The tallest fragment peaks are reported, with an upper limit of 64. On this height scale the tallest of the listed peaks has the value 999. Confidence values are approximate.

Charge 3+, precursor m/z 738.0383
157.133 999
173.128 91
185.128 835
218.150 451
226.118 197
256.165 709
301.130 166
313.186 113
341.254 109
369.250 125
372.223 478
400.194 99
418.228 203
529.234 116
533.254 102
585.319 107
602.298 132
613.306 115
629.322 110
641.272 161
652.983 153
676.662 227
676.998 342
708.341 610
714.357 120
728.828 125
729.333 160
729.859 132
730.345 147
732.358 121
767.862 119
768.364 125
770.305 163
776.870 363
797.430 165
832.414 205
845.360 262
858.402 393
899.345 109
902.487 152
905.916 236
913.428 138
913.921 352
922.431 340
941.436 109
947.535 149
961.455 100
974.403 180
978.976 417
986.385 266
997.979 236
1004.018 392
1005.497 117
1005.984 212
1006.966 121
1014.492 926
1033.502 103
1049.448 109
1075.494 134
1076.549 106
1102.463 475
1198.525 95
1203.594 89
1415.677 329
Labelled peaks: 218.150 y2 +AK, 418.228 y4 +AE, 533.254 y5 +D, 832.414 y8 +GNK, 961.455 y9 +E, 1075.494 y10 +N, 1203.594 y11 +K, 602.298 y11(2+), 1415.677 y13 +PD, 708.341 y13(2+), 776.870 y14(2+) +H, 858.402 y15(2+) +Y, 922.431 y16(2+) +Q, 978.976 y17(2+) +L, 652.983 y17(3+), 1014.492 y18(2+) +A, 676.662 y18(3+), 714.357 y19(3+) +L, 185.128 b2 +AL, 256.165 b3 +A, 369.250 b4 +L, 797.430 b7 +QYH, 997.979 b18(2+), 1033.502 b19(2+) +A, 913.428 y16-H2O(2+), 913.921 y16-NH3(2+), 1005.984 y18-NH3(2+), 767.862 b14-NH3(2+), 157.133 a2, 341.254 a4, 732.358 prec-NH3(3+), 301.130 int(YH), 313.186 int(ALQ), 676.998 y18(3+) M+1, 768.364 b14-NH3(2+) M+1
Sequences that fit:
* ALALQYHPDKNEGNKDAEAK: 0.99
Modified residues: none
Molecular formula: C95H150N28O33
Calculated mass: 2211.0920 Da
Matched intensity: 67%
Cleavages seen: 15 of 19
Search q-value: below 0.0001
From protein: J domain-containing protein (100115428, A0A7M7QAY7)
Position in protein: 39-58
Precursor neutral mass: 2211.093 Da
Residues the ladder does not order: P8-D9, G13-K15, A17-E18

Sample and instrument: Material from Nasonia vitripennis was analysed. Proteolytic enzyme: trypsin. Measurements were performed with Q Exactive HF as the instrument.